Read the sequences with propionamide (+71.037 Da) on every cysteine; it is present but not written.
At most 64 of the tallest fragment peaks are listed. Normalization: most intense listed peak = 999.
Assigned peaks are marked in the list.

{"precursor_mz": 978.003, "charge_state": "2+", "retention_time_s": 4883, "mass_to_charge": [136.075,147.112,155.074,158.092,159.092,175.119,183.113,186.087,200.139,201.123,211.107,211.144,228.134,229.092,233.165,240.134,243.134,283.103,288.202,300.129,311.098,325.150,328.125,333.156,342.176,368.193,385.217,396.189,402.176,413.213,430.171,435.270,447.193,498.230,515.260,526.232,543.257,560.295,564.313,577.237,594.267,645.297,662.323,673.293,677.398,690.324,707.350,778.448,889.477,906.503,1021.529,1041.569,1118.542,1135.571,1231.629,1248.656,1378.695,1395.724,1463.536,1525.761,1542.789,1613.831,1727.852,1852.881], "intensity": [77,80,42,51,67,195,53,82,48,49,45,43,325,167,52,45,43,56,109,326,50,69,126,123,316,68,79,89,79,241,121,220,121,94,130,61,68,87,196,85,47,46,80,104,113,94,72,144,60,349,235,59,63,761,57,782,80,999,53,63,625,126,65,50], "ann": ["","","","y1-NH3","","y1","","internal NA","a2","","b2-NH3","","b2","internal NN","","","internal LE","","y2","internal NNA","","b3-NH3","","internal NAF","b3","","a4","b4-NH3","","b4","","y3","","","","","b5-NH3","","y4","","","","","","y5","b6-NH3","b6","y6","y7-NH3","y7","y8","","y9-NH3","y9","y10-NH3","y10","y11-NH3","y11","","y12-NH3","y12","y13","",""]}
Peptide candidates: {"INNAFFLNDQTLEFLR": "99%"}
Formula: C90H135N23O26 | Calculated monoisotopic mass: 1953.9949 Da | Protein: Collectrin (CLTRN, Q0VCT4) | Species: Bos taurus | Neutral mass: 1953.991 Da | Order not fixed by the main ion series: I1-N2

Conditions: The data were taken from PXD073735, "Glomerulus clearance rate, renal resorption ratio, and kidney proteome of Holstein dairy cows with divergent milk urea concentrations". Sample source (organism): Bos taurus. Protease for the digest: trypsin. Analysis was carried out on Q Exactive HF.